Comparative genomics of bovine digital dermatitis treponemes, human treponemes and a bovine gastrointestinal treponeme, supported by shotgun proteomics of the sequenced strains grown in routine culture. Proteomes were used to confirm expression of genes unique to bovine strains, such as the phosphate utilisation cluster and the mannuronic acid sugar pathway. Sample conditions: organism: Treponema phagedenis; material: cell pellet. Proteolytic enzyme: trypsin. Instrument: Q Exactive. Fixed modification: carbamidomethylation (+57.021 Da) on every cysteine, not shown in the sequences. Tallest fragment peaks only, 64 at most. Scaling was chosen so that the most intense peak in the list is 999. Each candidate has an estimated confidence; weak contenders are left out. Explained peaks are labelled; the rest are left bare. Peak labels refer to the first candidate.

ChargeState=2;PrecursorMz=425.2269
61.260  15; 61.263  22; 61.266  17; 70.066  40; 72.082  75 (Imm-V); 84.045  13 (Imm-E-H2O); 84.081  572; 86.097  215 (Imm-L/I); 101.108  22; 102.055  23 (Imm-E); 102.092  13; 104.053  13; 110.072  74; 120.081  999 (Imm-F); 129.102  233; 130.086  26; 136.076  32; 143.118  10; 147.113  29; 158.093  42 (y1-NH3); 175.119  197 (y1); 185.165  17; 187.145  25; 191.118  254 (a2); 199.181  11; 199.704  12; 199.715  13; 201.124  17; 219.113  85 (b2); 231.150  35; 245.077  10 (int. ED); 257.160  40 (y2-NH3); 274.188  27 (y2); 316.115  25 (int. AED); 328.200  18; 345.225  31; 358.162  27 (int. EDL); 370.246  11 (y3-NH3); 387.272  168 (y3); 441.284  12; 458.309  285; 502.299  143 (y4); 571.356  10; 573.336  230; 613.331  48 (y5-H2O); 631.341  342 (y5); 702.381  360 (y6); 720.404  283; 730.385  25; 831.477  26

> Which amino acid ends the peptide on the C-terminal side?
R, arginine.

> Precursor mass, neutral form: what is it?
First m/z − 1.00728, then × 2: 848.439 Da.

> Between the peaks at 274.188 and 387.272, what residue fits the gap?
They sit 113.084 apart, and that matches leucine or isoleucine (L/I) (residue mass 113.084).

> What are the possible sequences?
1. FAEDLVR	secure
Likely co-fragmented peptide: KFDLGLR, 2+, precursor 424.75. Ions: y3 345.225, y4 458.309, y5 573.336, y6 720.404